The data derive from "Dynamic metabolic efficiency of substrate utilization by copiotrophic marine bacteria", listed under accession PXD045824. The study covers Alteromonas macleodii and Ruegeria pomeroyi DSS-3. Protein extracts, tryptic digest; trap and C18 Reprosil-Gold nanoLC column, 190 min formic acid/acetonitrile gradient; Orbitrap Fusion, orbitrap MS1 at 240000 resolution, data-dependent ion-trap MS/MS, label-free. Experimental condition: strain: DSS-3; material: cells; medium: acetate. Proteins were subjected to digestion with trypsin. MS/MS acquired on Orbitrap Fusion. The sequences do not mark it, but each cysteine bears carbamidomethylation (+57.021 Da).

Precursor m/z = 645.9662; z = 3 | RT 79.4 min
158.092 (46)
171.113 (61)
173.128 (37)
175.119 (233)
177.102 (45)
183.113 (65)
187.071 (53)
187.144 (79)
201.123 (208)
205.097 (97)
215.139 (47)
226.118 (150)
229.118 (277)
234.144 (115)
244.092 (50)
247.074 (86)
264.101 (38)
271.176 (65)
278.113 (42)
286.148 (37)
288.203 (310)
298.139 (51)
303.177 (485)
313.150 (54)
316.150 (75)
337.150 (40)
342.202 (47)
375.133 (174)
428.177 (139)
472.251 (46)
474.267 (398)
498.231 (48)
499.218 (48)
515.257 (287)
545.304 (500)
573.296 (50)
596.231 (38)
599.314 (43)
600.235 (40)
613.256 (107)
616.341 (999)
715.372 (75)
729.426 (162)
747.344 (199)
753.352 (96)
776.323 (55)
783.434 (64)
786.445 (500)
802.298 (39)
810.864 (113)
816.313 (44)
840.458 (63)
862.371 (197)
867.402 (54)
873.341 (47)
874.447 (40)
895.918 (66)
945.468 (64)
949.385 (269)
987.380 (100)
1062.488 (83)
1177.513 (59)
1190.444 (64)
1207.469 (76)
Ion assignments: 158.092 y(1)-NH3; 171.113 internal GI; 175.119 y(1); 187.071 internal DA; 226.118 internal QP; 244.092 internal DQ; 247.074 b(2); 271.176 y(2)-NH3; 278.113 internal NY; 288.203 y(2); 313.150 internal PQS; 375.133 b(3); 428.177 internal PQSD; 474.267 y(4); 545.304 y(5); 599.314 y(6)-NH3; 613.256 internal PQSDAN; 616.341 y(6); 729.426 y(7); 786.445 y(8); 802.298 b(7); 873.341 b(8); 987.380 b(9); 1190.444 b(11)-NH3; 1207.469 b(11)
Shortlist:
  MDQPQSDANYGIAAGELR | confident
Formula: C80H126N24O30S | Calculated monoisotopic mass: 1934.8792 Da | Bond coverage: 12 of 17 | From protein: GapR-like DNA-binding domain-containing protein (SPO1033, Q5LUM0) | Position in protein: 1-18 | Measured neutral mass: 1934.877 Da | Residues the ladder does not order: M1-D2, P4-D7, G15-E16
Likely interfering peptide: TLIRPPSSQLGPITPAER, 3+, precursor 645.03. Ions: 215.139 b(2); 472.251 y(4); 573.296 y(5); 783.434 y(7); 840.458 y(8)